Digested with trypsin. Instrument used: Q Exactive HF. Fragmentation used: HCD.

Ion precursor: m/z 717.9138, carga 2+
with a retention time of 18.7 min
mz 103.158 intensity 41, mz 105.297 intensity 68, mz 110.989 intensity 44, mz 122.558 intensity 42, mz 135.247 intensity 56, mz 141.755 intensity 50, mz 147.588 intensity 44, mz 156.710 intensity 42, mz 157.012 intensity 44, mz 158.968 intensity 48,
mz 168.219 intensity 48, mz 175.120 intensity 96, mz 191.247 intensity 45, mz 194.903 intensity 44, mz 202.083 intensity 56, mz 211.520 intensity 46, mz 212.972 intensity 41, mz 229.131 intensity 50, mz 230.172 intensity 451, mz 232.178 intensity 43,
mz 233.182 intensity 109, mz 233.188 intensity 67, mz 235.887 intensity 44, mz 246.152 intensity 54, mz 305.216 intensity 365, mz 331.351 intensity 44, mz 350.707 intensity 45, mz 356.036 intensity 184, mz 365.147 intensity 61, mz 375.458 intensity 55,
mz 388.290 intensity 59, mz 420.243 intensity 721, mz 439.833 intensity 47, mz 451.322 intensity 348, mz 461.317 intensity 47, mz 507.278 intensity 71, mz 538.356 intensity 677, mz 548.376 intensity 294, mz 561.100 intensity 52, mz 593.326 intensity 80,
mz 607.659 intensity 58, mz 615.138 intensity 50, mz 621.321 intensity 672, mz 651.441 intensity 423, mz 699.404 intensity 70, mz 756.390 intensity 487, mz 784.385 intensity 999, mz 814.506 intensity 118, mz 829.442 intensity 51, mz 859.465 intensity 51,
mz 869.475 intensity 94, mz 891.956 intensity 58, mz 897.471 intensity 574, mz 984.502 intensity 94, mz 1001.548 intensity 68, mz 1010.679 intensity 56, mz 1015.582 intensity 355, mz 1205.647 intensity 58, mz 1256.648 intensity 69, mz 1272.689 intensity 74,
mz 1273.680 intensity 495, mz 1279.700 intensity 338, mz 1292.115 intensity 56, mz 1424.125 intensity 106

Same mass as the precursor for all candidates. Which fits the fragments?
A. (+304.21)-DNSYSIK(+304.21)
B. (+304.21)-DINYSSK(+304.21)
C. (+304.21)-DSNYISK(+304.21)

(C)
Matches among the b and y ions: 8 for A, 6 for B and 11 for C.

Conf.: confident, 99%
Assigned peaks:
int. SN 202.083
tag ion 305.216
int. SNY 365.147
b1 420.243
y1 451.322
b2 507.278
y2 538.356
a3 593.326
b3 621.321
y3 651.441
a4 756.390
b4 784.385
y4 814.506
a5 869.475
b5 897.471
b6 984.502
y6 1015.582